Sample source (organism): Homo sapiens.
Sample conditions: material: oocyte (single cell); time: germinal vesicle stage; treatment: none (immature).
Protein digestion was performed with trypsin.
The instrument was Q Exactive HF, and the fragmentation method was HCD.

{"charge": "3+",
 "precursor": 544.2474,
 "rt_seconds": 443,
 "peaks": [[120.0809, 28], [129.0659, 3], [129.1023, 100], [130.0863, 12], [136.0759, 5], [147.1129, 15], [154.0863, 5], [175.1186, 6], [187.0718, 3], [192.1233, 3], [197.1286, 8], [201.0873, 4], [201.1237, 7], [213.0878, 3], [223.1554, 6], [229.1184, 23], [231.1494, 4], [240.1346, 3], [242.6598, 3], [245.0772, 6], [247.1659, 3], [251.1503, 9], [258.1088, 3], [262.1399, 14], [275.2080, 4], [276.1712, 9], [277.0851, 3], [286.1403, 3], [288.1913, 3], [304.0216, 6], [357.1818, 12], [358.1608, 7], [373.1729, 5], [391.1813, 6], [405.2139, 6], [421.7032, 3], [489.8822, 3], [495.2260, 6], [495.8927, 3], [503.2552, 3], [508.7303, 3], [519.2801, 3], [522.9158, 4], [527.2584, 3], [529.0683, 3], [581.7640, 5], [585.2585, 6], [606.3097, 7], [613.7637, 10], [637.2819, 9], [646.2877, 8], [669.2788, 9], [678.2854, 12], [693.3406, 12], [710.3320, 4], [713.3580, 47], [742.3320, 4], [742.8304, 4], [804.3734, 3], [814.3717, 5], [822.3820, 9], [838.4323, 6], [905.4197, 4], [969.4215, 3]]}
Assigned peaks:
ion	m/z
y1	147.1129
y2	262.1399
y3	391.1813
y4	519.2801
y5	606.3097
y6	693.3406
y7	822.3820
y8	969.4215
y10(2+)	585.2585
y11(2+)	613.7637
y12(2+)	678.2854
y13(2+)	742.3320
y13(3+)	495.2260
b2	276.1712
b3	405.2139
y1-18	129.1023
y1-17	130.0863
y3-18	373.1729
y7-18	804.3734
y8-64	905.4197
y11-64(2+)	581.7640
y12-64(2+)	646.2877
y12-18(2+)	669.2788
y13-64(2+)	710.3320
precursor-64(3+)	522.9158
internal EGA	258.1088
imm F	120.0809
y13(2+) M+1	742.8304
Match: FKEGAEM(ox)ESSKEDK
Match probability: 0.99
Competing matches: none close
Modifications: oxidation on M7; Explained intensity: 58%; From protein: Nucleotide exchange factor SIL1 (SIL1, Q9H173); Organism: Homo sapiens; Residues the ladder does not order: A5-E6